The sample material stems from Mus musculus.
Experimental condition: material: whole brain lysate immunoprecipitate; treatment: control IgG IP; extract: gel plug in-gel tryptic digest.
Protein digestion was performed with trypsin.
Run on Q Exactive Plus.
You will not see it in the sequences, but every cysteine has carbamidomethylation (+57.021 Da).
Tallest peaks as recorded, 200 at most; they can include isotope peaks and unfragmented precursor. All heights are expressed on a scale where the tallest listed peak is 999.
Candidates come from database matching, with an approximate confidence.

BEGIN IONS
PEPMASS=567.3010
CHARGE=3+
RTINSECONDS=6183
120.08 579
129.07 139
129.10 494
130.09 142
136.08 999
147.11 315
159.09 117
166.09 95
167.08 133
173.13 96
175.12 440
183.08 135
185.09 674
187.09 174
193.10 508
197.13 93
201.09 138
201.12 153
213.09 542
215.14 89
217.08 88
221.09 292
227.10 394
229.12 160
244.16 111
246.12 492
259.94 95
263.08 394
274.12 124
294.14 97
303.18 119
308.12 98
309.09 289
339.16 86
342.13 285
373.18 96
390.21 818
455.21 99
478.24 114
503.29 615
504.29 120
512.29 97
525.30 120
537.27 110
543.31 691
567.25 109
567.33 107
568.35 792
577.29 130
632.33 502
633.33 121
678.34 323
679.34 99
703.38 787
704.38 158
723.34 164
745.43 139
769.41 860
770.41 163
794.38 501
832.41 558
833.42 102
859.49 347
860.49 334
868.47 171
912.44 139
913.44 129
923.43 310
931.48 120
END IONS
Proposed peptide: KAETLPEVEAELSQR 99%
Mods: none; Precursor error: +1.4 ppm; Explained intensity: 35%; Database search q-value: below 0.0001; Stretches of unproven order: K1-L5, P6-E7
Fragment annotation:
y1+	175.12
y2+	303.18
y3-NH3+	373.18
y3+	390.21
int(PEVE)	455.21
y4+	503.29
y4+ 13C	504.29
b5-H2O+	525.30
b5+	543.31
y5+	632.33
y5+ 13C	633.33
y6+	703.38
y6+ 13C	704.38
b7+	769.41
b7+ 13C	770.41
y7+	832.41
y7+ 13C	833.42
b8+	868.47
y8+	931.48